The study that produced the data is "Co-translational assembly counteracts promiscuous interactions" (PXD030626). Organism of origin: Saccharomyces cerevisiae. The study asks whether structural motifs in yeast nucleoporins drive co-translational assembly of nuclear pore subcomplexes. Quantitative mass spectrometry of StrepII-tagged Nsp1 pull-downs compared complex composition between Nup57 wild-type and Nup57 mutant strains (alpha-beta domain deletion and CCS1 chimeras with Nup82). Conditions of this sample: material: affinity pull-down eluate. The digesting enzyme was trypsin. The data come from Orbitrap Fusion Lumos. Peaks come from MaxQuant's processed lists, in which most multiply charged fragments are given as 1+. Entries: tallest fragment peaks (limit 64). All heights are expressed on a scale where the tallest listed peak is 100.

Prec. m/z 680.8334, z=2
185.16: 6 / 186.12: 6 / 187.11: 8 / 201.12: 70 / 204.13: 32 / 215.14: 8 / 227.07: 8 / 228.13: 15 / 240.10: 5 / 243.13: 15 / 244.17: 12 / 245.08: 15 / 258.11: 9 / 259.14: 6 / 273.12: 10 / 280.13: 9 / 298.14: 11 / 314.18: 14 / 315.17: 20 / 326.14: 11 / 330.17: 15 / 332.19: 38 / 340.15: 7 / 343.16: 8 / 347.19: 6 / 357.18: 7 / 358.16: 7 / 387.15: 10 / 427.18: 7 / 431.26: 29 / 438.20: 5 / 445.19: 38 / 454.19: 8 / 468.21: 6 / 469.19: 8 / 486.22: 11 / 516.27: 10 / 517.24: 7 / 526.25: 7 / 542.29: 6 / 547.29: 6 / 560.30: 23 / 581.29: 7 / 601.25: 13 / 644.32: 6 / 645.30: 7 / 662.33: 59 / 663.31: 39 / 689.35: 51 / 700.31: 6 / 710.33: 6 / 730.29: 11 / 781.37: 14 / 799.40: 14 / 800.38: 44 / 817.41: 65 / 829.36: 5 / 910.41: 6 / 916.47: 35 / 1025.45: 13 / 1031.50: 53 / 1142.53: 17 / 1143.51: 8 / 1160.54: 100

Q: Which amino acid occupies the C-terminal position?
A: Lysine (K).

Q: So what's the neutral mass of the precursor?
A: 1359.652 Da, i.e. (m/z − 1.00728) × 2.

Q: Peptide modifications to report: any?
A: No, none to report.

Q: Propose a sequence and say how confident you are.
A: SIEDVQEEVQGK, near certain

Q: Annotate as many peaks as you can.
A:
ion	m/z
y10	1160.54
b2	201.12
y7	817.41
y9	1031.50
y6	689.35
y7-NH3	800.38
y3	332.19
b4	445.19
y8	916.47
y2	204.13
y4	431.26
y5	560.30
y3-NH3	315.17
y10-H2O	1142.53
b3	330.17
internal ED	245.08
internal IE	243.13
internal VQ	228.13
y3-H2O	314.18
y7-H2O	799.40
internal VQEE	486.22
internal QEE	387.15
internal QE	258.11
internal IE-CO	215.14
internal DVQ	343.16
y2-NH3	187.11
internal ED-H2O	227.07
y10-NH3	1143.51
b4-H2O	427.18
internal VQE	357.18
internal IED	358.16
b5-H2O	526.25
internal IED-H2O	340.15
y5-H2O	542.29
y2-H2O	186.12
internal QE-H2O	240.10

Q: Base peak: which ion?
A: The peak at m/z 1160.54 is the ion y10, which here means the last 10 residues (EDVQEEVQGK), charge 1+.

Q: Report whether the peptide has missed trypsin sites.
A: No site was missed.

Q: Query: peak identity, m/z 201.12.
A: The m/z 201.12 peak is b2, meaning the first 2 residues (SI), charge 1+.

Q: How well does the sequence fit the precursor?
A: The calculated m/z comes out at 680.8332, for an error of +0.3 ppm.